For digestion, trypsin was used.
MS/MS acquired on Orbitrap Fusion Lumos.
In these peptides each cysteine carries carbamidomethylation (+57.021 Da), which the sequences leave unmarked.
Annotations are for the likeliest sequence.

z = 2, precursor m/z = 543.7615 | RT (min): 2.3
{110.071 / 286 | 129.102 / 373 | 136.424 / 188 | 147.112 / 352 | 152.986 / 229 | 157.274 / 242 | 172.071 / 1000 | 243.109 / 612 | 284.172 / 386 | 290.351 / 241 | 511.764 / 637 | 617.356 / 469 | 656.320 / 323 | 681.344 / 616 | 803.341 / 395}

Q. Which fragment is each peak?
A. 147.112 (y1), 284.172 (y2), 681.344 (y5), 172.071 (b2), 243.109 (b3), 656.320 (b6), 803.341 (b7), 129.102 (y1-H2O), 511.764 (parent-CH4SO^2), 110.071 (immonium H)

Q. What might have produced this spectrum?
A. GNAYHLM[Oxidation]HK, probability 99%

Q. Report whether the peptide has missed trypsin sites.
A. No missed sites.

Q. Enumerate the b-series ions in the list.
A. b2, b3, b6 and b7.

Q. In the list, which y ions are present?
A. y1, y2 and y5.